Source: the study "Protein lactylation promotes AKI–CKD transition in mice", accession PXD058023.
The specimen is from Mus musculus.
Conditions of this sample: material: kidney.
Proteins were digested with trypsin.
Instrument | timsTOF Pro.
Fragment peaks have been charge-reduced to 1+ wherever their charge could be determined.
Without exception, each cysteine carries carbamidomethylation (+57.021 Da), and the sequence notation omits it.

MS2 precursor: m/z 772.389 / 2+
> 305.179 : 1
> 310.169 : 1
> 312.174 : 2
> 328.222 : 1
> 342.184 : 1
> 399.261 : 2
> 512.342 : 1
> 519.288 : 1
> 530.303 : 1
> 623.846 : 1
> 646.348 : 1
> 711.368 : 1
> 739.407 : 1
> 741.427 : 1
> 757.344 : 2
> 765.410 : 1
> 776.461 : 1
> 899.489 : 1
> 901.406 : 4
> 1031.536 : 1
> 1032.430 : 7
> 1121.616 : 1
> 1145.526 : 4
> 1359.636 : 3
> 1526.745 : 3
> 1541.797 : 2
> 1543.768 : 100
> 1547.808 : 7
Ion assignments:
* 312.174 = y_2 +HR
* 901.406 = y_7
* 1032.430 = y_8 +M
* 1145.526 = y_9 +I
* 1359.636 = y_10 +K(hib)
* 399.261 = b_3 +ALK(hib)
* 512.342 = b_4 +I
* 899.489 = b_7 +MQQ
* 1543.768 = precursor
Best match: ALK(hib)IMQQMSDHR
Probability: 0.90
Modified residues: hydroxyisobutyrylation on K3 | Calculated mass: 1542.7647 Da | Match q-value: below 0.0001 | Protein match: N(G),N(G)-dimethylarginine dimethylaminohydrolase 1 (Ddah1, Q9CWS0) | Species: Mus musculus | Residues the ladder does not order: A1-L2, M8-D10, H11-R12